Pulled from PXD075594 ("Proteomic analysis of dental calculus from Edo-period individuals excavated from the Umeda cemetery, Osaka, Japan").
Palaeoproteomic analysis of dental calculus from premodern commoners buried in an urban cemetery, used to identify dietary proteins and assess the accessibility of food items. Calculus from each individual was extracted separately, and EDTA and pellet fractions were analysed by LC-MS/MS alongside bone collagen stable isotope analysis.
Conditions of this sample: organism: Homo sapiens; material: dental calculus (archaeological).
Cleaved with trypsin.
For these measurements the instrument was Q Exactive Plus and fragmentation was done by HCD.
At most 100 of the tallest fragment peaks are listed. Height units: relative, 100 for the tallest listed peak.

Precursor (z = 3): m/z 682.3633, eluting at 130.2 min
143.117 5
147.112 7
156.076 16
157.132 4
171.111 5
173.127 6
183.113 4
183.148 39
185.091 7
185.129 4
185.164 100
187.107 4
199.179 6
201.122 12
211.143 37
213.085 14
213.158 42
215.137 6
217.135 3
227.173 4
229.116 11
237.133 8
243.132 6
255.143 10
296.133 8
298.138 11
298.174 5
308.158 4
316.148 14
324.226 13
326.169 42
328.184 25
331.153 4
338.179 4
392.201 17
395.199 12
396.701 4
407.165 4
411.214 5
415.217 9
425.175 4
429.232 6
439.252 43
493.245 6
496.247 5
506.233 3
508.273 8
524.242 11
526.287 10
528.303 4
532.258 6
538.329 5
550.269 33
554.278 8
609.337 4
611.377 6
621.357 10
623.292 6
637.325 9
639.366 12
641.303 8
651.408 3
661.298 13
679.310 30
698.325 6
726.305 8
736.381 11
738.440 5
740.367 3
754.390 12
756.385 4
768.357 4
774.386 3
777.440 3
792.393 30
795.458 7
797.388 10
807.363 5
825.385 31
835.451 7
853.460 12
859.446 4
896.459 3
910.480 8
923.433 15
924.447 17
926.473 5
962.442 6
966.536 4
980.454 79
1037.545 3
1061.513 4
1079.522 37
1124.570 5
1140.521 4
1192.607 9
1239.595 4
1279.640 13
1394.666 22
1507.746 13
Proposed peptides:
  VLDPIIDSLVGMLEGTHVH | 0.99
Formula: C91H149N23O28S; Theoretical neutral mass: 2044.0663 Da; Matched intensity: 76%; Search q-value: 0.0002; Observed mass: 2044.068 Da
Assignments: [(156.076, "y1"), (255.143, "y2"), (392.201, "y3"), (493.245, "y4"), (550.269, "y5"), (679.310, "y6"), (792.393, "y7"), (396.701, "y7++"), (923.433, "y8"), (980.454, "y9"), (1079.522, "y10"), (1192.607, "y11"), (1279.640, "y12"), (1394.666, "y13"), (1507.746, "y14"), (859.446, "y16++"), (213.158, "b2"), (328.184, "b3"), (651.408, "b6"), (853.460, "b8"), (966.536, "b9"), (237.133, "y2-H2O"), (532.258, "y5-H2O"), (661.298, "y6-H2O"), (331.153, "y6-H2O++"), (774.386, "y7-H2O"), (962.442, "y9-H2O"), (1061.513, "y10-H2O"), (835.451, "b8-H2O"), (185.164, "a2"), (173.127, "internal SL-CO"), (183.113, "internal SL-H2O"), (183.148, "internal PI-CO"), (185.091, "internal DP-CO"), (199.179, "internal II-CO"), (201.122, "internal SL"), (211.143, "internal PI"), (213.085, "internal DP"), (215.137, "internal LE-CO"), (227.173, "internal II"), (229.116, "internal LD"), (243.132, "internal LE"), (296.133, "internal GTH"), (298.138, "internal IDS-H2O"), (316.148, "internal IDS"), (324.226, "internal PII"), (326.169, "internal LDP"), (338.179, "internal THV"), (395.199, "internal GTHV"), (415.217, "internal DSLV"), (425.175, "internal EGTH"), (429.232, "internal IIDS"), (439.252, "internal LDPI"), (526.287, "internal PIIDS"), (639.366, "internal PIIDSL")]